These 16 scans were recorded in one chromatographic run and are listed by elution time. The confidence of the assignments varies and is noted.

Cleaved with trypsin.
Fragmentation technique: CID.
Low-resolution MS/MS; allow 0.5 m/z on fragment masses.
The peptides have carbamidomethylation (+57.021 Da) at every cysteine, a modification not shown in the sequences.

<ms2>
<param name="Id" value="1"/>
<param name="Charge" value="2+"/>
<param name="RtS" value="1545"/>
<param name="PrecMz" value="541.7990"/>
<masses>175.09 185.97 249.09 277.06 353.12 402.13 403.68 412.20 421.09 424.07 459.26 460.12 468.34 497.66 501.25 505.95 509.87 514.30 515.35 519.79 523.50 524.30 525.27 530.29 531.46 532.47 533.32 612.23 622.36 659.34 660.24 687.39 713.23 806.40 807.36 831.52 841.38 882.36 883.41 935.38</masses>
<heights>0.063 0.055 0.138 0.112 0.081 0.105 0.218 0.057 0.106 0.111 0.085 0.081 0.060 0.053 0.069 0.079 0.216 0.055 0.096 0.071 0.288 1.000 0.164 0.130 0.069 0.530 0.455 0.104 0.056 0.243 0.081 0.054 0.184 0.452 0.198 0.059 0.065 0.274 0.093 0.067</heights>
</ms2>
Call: YSGSIDALKK isolated at M+1
Posterior probability: 0.85
Close rivals: other, 0.15
Calculated monoisotopic mass: 1080.5815 Da
Interpreted peaks:
- y4, 459.26
- b9(2+), 468.34
- p-H2O(2+), 532.47
- y6, 687.39
- y8, 831.52
- b9, 935.38

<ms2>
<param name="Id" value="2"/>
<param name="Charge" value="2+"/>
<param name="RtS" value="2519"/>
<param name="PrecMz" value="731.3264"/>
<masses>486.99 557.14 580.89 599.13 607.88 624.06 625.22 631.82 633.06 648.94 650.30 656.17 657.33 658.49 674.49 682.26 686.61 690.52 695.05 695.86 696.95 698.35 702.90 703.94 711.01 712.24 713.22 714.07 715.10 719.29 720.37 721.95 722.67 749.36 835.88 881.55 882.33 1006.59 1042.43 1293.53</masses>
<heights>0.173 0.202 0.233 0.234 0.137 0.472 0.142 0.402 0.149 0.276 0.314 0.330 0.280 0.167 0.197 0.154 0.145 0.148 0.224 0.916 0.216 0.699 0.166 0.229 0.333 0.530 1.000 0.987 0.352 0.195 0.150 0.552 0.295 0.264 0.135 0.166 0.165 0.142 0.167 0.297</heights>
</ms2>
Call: APN(deam)GDAWVETTDGK
Posterior probability: 0.60
Close rivals: other, 0.40
Interpreted peaks:
- y6, 650.30
- y13(2+), 695.86
- b7, 713.22
- p-H2O(2+), 721.95
- y7, 749.36
- y9, 1006.59
- b10, 1042.43
- y12, 1293.53

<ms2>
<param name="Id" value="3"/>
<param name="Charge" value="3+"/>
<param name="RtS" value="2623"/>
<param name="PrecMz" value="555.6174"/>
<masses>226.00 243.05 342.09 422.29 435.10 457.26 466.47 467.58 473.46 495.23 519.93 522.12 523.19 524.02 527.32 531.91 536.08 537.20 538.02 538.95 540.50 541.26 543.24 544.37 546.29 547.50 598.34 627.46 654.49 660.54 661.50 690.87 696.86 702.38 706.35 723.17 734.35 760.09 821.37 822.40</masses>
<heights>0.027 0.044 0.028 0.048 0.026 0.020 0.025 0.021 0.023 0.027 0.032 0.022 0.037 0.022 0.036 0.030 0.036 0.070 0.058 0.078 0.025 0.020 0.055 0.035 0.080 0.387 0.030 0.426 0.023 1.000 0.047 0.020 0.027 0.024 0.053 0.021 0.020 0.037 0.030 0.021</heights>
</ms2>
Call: VKDEEGYPAMALVNK isolated at M+1
Posterior probability: 0.90
Close rivals: nothing close
Calculated monoisotopic mass: 1662.8287 Da
Interpreted peaks:
- y8(2+), 422.29
- y4, 473.46
- y5-NH3, 527.32
- b13(2+), 702.38
- b7, 821.37

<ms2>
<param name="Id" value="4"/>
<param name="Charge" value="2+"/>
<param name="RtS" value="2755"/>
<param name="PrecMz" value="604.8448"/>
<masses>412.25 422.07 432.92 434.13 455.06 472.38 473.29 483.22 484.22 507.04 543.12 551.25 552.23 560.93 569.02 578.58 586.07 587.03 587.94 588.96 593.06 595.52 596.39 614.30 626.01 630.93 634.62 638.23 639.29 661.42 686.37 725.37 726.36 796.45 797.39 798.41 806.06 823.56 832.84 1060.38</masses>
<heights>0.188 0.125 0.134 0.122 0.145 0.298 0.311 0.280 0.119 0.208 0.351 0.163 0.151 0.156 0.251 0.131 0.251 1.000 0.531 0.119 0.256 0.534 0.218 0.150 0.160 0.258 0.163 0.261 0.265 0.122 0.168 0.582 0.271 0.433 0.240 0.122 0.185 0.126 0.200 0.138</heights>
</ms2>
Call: AVQLATPDKHK isolated at M+1
Posterior probability: 0.75
Close rivals: NLGKAMATFKK, 0.05; other, 0.20
Interpreted peaks (best match):
- b4 or y3, 412.25
- b5, 483.22
- b5 13C, 484.22
- y10(2+), 569.02
- p-H2O(2+), 595.52
- y6, 725.37
- y6 13C, 726.36
- y7, 796.45
- y7 13C, 797.39

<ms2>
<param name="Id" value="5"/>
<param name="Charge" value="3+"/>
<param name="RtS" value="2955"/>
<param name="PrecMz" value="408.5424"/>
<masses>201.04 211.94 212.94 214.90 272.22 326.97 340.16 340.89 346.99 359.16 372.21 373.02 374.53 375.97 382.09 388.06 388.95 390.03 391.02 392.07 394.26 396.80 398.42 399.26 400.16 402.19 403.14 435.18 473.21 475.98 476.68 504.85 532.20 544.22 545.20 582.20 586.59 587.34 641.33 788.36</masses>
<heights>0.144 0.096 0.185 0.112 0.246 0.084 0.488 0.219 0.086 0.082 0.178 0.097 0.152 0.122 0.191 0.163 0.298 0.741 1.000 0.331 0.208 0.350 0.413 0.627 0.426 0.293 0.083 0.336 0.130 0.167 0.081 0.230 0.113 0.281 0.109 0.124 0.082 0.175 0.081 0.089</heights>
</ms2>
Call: TLEEAPFYPR isolated at M+1
Posterior probability: 0.99
Close rivals: nothing close
Calculated monoisotopic mass: 1221.6030 Da
Interpreted peaks:
- y2, 272.22
- y5(2+), 340.16
- y6(2+), 375.97
- p-H2O(3+), 402.19
- y3, 435.18
- b4, 473.21
- b8(2+), 476.68
- y8(2+), 504.85
- b5, 544.22
- b5 13C, 545.20
- y4, 582.20
- b6, 641.33
- b7, 788.36

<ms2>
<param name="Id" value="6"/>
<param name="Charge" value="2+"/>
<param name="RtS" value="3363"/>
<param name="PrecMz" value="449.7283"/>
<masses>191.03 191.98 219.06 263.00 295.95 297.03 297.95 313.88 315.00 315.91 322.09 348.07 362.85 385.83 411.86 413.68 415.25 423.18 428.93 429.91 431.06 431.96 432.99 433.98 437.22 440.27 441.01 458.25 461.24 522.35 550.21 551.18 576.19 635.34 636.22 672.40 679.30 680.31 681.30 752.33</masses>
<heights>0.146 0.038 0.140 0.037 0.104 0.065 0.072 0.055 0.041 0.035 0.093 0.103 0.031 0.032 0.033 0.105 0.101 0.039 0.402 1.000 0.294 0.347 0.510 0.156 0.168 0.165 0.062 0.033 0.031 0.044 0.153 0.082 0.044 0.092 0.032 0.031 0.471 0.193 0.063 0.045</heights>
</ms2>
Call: AFELDFR isolated at M+1
Posterior probability: 0.99
Close rivals: nothing close
Calculated monoisotopic mass: 896.4392 Da
Interpreted peaks:
- a2, 191.03
- b2, 219.06
- y2, 322.09
- b3, 348.07
- y6(2+), 413.68
- y3, 437.22
- p-H2O(2+), 440.27
- b4, 461.24
- y4, 550.21
- b5, 576.19
- y5, 679.30
- y5 13C, 680.31

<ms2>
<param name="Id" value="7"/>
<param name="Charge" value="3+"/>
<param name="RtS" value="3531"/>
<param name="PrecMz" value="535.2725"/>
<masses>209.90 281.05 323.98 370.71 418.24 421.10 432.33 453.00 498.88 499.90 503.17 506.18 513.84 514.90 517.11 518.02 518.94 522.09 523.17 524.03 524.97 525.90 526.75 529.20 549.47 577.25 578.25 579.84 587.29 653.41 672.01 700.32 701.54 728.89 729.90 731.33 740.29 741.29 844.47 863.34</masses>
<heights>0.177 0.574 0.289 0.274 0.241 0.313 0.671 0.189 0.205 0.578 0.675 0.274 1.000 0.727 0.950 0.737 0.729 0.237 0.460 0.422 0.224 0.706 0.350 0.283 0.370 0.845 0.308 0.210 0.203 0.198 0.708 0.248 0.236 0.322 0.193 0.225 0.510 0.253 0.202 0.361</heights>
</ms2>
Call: FLRPADYYAEMVK isolated at M+1
Posterior probability: 0.99
Close rivals: nothing close
Calculated monoisotopic mass: 1601.7912 Da
Interpreted peaks:
- y6(2+), 370.71
- b7(2+), 432.33
- y4, 506.18
- b8(2+), 513.84
- p-H2O(3+), 529.20
- b9(2+), 549.47
- y5, 577.25
- y5 13C, 578.25
- y11(2+), 672.01
- b6, 700.32
- y6, 740.29
- y6 13C, 741.29
- b7, 863.34

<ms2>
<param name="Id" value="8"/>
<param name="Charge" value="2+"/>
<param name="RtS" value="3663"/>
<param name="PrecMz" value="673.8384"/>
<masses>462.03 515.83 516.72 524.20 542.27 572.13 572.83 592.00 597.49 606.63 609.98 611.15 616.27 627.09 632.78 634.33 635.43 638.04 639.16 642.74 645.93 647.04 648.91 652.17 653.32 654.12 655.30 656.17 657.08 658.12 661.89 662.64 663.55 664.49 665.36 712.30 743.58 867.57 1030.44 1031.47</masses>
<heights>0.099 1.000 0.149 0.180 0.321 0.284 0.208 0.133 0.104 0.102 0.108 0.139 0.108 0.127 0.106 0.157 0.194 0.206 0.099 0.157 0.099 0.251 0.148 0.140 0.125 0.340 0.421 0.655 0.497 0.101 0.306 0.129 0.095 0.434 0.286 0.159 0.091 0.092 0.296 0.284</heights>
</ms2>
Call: AMLPEGLPAGMMK isolated at M+1
Posterior probability: 0.70
Close rivals: other, 0.30
Interpreted peaks:
- y10(2+), 515.83
- b5-H2O, 524.20
- b5, 542.27
- y6, 634.33
- y12(2+), 638.04
- p-H2O(2+), 664.49
- b7, 712.30
- y10, 1030.44

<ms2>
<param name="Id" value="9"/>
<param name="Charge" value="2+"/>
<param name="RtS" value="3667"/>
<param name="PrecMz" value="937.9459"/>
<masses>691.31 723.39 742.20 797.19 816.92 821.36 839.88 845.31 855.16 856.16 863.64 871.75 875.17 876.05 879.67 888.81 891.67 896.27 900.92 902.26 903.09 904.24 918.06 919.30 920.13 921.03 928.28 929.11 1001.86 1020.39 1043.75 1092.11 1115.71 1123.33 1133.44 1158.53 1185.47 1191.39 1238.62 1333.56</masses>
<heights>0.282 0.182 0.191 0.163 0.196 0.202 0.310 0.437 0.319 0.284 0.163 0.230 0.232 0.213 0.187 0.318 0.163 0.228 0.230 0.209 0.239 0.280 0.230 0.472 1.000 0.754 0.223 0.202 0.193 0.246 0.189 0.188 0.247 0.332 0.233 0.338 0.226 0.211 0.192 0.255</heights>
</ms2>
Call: LGELEAELTEVNAN(deam)DEK
Posterior probability: 0.35
Close rivals: LGELEAELTEVN(deam)ANDEK, 0.30; other, 0.35
Interpreted peaks (best match):
- y6, 691.31
- b7, 742.20
- y8, 919.30
- y9, 1020.39
- y10, 1133.44
- y12, 1333.56

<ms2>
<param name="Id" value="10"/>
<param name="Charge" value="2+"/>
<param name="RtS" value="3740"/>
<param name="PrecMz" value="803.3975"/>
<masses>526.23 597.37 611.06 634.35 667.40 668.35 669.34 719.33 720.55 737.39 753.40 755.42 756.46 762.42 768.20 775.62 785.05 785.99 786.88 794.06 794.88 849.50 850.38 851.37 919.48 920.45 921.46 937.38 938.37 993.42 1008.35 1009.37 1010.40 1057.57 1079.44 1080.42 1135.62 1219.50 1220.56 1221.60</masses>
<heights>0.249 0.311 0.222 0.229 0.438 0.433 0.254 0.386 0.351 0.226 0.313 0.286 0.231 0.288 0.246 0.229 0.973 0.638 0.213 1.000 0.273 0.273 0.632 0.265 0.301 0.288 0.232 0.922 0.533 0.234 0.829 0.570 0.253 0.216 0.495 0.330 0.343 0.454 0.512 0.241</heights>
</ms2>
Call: LLADLAASMDDGDVAK isolated at M+1
Posterior probability: 0.90
Close rivals: nothing close
Calculated monoisotopic mass: 1603.7763 Da
Interpreted peaks:
- b5, 526.23
- b6, 597.37
- y7, 719.33
- b8-H2O, 737.39
- b8, 755.42
- p-H2O(2+), 794.06
- y8, 850.38
- y8 13C, 851.37
- y9, 937.38
- y9 13C, 938.37
- y10, 1008.35
- y10 13C, 1009.37
- y11, 1079.44
- y11 13C, 1080.42

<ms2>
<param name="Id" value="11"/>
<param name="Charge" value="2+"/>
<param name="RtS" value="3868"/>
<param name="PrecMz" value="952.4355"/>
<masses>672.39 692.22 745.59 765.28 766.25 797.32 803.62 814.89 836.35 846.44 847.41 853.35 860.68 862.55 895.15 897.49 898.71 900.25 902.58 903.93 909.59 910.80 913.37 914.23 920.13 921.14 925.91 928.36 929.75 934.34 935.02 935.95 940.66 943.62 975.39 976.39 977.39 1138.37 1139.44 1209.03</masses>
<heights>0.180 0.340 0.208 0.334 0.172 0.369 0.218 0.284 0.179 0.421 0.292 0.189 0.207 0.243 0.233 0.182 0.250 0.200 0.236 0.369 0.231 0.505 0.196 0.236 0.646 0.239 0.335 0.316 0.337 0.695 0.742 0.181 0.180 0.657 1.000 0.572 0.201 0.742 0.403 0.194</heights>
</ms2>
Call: M(ox)PYMLLYPNTSDAGGEK isolated at M+1
Posterior probability: 0.25
Close rivals: MPYM(ox)LLYPNTSDAGGEK isolated at M+1, 0.20; other, 0.55
Interpreted peaks (best match):
- b6, 765.28
- b6 13C, 766.25
- b7, 928.36
- y10, 975.39
- y10 13C, 976.39
- y11, 1138.37

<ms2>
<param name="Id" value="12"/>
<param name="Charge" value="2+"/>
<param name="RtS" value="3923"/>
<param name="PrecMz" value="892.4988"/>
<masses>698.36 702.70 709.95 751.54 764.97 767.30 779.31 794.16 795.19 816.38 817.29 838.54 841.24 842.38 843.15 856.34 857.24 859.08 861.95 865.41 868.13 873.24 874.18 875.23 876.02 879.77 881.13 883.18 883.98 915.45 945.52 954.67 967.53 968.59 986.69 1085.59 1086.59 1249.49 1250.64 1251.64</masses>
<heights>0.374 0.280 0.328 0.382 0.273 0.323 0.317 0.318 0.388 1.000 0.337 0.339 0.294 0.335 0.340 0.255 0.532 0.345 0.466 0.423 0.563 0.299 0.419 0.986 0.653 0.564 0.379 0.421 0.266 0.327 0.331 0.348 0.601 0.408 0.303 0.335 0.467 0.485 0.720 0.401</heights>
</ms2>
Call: NAAIAGTVVAVPTLVACR isolated at M+1
Posterior probability: 0.55
Close rivals: other, 0.45
Interpreted peaks:
- b8, 698.36
- y7, 816.38
- y7 13C, 817.29
- p-H2O(2+), 883.18
- y8, 915.45
- b11, 967.53
- b11 13C, 968.59
- y9, 986.69
- y10, 1085.59

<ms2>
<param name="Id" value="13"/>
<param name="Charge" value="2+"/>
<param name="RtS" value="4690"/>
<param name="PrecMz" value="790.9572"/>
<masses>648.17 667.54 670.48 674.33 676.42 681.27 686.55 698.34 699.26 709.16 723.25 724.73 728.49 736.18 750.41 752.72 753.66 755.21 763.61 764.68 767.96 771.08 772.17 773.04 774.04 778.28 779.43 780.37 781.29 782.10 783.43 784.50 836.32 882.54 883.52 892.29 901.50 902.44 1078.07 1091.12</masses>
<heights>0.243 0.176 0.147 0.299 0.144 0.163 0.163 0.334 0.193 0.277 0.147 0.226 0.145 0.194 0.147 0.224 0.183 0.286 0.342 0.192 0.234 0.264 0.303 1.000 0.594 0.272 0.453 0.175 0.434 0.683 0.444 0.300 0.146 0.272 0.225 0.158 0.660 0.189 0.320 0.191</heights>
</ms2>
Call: DIGANNLVPIEIALK isolated at M+1
Posterior probability: 0.80
Close rivals: other, 0.20
Interpreted peaks:
- y12(2+), 648.17
- y13(2+), 676.42
- b7-NH3, 681.27
- y6, 686.55
- b7, 698.34
- b7 13C, 699.26
- b8-H2O, 779.43
- p-H2O(2+), 781.29
- y7, 783.43
- y8, 882.54

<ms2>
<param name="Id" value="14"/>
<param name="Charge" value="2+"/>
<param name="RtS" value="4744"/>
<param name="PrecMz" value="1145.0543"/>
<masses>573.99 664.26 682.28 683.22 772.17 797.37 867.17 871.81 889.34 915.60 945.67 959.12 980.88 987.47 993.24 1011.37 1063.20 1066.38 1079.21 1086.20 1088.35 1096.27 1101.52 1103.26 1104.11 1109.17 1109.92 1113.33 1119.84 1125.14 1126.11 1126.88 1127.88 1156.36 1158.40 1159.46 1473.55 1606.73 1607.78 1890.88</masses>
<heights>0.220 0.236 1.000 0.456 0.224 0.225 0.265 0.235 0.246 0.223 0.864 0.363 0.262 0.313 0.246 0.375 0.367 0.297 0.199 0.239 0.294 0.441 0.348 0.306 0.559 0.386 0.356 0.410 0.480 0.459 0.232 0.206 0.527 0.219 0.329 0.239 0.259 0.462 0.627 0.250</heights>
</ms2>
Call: GLDIPDVDYIVQYDPPDEPK isolated at M+1
Posterior probability: 0.50
Close rivals: other, 0.50
Interpreted peaks:
- y6-H2O, 664.26
- y6, 682.28
- y6 13C, 683.22
- y7, 797.37
- y16(2+), 945.67
- y9, 1088.35
- b10, 1101.52
- b13-H2O, 1473.55
- b14, 1606.73

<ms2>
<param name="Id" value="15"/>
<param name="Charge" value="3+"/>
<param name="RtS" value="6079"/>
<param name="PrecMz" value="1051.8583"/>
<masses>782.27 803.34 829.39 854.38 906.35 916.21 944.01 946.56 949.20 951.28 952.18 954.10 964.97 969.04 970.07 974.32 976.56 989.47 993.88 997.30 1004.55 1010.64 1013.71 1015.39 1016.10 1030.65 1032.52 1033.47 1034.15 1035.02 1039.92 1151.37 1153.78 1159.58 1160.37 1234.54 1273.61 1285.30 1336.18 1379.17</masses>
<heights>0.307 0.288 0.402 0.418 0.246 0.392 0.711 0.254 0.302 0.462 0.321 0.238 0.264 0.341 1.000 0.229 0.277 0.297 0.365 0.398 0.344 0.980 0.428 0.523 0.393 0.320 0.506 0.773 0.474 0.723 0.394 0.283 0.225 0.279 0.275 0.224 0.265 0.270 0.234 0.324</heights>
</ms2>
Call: AIEAEAFDAAAVTGGAAASVEEGIEALQLYSK isolated at M+1
Posterior probability: 0.60
Close rivals: other, 0.40
Interpreted peaks:
- y16(2+), 854.38
- y8, 951.28
- b10, 989.47
- y24(2+), 1153.78
- b12, 1159.58
- b29(2+), 1379.17

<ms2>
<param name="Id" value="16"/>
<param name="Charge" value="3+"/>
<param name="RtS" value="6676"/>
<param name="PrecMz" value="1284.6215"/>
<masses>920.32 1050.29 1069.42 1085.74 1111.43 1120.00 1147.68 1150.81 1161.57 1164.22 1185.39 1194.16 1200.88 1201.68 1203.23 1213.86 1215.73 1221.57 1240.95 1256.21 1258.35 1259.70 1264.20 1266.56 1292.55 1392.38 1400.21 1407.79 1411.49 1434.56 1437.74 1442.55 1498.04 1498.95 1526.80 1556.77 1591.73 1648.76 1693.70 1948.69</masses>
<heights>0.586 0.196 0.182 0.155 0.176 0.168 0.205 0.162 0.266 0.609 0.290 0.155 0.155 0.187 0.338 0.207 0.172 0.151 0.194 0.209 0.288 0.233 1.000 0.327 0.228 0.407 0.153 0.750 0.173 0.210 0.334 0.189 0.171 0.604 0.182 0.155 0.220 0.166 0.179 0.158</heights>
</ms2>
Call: SNLQDLAILTGGEVITEELGMNLENFEPNMLGTCK isolated at M+1
Posterior probability: 0.55
Close rivals: other, 0.45
Interpreted peaks:
- y8, 920.32
- b10, 1069.42
- y20(2+), 1164.22
- y11-H2O, 1292.55
- y26(2+), 1442.55
- y27(2+), 1498.95
- y14-H2O, 1648.76
- b31(2+), 1693.70